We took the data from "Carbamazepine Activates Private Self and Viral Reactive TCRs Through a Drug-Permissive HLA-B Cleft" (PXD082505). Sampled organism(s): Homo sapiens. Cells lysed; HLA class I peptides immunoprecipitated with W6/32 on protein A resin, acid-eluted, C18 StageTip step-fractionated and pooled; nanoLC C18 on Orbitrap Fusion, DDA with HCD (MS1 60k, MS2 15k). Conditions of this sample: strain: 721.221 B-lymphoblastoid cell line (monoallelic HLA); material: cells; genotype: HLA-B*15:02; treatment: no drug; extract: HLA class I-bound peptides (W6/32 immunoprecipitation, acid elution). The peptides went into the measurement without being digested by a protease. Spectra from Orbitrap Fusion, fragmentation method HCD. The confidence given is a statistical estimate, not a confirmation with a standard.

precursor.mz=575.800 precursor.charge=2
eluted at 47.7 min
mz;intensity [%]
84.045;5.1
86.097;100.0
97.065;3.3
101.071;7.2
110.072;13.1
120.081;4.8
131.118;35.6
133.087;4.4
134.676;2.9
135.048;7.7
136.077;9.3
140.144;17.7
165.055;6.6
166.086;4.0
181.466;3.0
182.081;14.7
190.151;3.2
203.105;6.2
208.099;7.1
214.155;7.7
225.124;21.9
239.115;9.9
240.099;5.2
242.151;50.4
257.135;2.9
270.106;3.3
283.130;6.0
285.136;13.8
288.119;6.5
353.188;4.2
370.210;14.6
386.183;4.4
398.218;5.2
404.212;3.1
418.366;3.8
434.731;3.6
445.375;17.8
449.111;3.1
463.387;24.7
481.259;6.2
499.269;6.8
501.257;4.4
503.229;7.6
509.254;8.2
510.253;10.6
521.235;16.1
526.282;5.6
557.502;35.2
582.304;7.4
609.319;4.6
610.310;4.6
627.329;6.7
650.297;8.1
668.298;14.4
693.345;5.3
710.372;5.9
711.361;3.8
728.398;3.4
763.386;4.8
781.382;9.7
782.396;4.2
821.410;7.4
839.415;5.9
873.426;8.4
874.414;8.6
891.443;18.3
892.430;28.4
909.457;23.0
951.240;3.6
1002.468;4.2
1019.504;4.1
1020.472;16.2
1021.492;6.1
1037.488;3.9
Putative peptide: IQQIFHTTY (very high, 99%)
Modifications: none
Formula: C54H79N13O15
Theoretical neutral mass: 1149.5819 Da
Source protein: Monocarboxylate transporter 2 (SLC16A7, O60669)
Order not shown by the fragments: H6-T7
Ions assigned: immonium Q-NH3 = 84.045 | immonium L/I = 86.097 | immonium Q = 101.071 | immonium H = 110.072 | immonium F = 120.081 | immonium Y = 136.077 | y1 = 182.081 | a2 = 214.155 | b2-NH3 = 225.124 | internal HT = 239.115 | b2 = 242.151 | y2 = 283.130 | internal FH = 285.136 | b3-NH3 = 353.188 | b3 = 370.210 | internal FHT = 386.183 | internal IFH = 398.218 | b7^2 = 434.731 | internal IFHT = 499.269 | y4-H2O = 503.229 | y8-H2O^2 = 510.253 | y4 = 521.235 | y5-H2O = 650.297 | y5 = 668.298 | y6-H2O = 763.386 | y6 = 781.382 | y7-H2O = 891.443 | y7-NH3 = 892.430 | y7 = 909.457 | y8-H2O = 1019.504 | y8-NH3 = 1020.472 | y8 = 1037.488